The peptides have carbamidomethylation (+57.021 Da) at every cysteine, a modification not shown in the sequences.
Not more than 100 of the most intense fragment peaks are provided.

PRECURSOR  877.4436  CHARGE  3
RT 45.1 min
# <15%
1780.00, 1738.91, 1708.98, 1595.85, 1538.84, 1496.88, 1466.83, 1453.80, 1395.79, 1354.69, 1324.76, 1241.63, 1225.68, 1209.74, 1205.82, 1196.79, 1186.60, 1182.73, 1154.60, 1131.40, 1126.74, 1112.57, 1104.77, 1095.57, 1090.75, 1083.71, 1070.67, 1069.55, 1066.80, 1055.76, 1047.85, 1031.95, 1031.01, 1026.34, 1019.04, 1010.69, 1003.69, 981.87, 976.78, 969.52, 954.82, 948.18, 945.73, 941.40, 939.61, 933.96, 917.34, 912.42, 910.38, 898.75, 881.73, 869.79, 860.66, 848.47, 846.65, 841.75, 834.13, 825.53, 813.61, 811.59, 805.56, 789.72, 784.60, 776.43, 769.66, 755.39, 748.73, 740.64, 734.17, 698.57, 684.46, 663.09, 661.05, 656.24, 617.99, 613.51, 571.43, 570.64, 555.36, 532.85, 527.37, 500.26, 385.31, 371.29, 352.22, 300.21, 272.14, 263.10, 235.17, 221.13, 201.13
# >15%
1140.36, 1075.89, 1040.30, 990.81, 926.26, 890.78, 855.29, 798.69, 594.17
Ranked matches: {"LKLGDERLNGLDAAELAAEVAEMMA": "very high, 99%"}
Formula: C111H188N30O39S2
Calculated mass: 2629.3091 Da
Backbone bonds with an ion: 14 of 24
Fragment matches: 990.81 is b19++, 890.78 is b17++, 798.69 is b15++, 926.26 is b18++, 855.29 is b16++, 1140.36 is b22++, 1040.30 is b20++, 1075.89 is b21++, 594.17 is b17+++, 570.64 is b16+++, 734.17 is b14++, 617.99 is b18+++, 981.87 is b19-H2O++, 1595.85 is b15, 1324.76 is b12, 1205.82 is b23++, 1466.83 is b14, 221.13 is y2, 1708.98 is b16, 698.57 is b13++, 1209.74 is b11, 527.37 is b5, 1395.79 is b13, 1780.00 is b17, 663.09 is b12++, 352.22 is y3

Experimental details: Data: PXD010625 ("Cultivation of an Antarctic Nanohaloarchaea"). The sample: run type: fraction series; organism: Candidatus Nanohaloarchaeum antarcticus with Halorubrum lacusprofundi (enrichment co-culture); material: cells (whole cell protein extract); extract: SDS-PAGE gel slice, in-gel trypsin digest; fraction: gel slice below 52 kDa. enzyme=trypsin. The instrument used was Orbitrap Fusion Lumos. Fragment m/z values are accurate only to about 0.5.